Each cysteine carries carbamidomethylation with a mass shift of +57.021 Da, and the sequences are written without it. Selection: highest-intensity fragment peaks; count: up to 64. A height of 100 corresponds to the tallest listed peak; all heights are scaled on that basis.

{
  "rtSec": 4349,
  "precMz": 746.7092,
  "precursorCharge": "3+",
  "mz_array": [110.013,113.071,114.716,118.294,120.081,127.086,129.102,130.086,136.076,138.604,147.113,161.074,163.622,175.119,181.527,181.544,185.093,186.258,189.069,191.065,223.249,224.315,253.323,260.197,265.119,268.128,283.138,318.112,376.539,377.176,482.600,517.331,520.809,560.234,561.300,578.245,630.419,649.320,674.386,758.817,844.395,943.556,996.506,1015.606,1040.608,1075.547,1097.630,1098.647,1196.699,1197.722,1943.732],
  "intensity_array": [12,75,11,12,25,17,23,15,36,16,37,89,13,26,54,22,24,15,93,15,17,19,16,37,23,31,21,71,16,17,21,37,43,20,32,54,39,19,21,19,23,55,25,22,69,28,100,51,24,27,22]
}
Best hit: GMEFPSTYEVGPGQQLGSILK
Match confidence: confident
Elemental formula: C100H156N24O32S
Residues the ladder does not order: G1-M2, F4-E9, G13-Q15, G17-I19
Marked peaks:
m/z 120.08: imm(F)
m/z 129.10: y1-H2O
m/z 130.09: y1-NH3
m/z 136.08: imm(Y)
m/z 147.11: y1
m/z 161.07: a2
m/z 185.09: PS internal
m/z 189.07: b2
m/z 260.20: y2
m/z 265.12: TY internal
m/z 283.14: PGQ internal
m/z 318.11: b3
m/z 517.33: y5
m/z 520.81: y10++
m/z 578.25: PSTYE internal
m/z 630.42: y6
m/z 943.56: y9
m/z 1040.61: y10
m/z 1097.63: y11
m/z 1196.70: y12

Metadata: Sample source (organism): Mus musculus. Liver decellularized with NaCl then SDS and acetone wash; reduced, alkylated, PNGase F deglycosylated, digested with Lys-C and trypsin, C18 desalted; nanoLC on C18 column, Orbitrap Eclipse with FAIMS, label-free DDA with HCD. Peptides were generated by digestion with trypsin. The fragmentation method was HCD.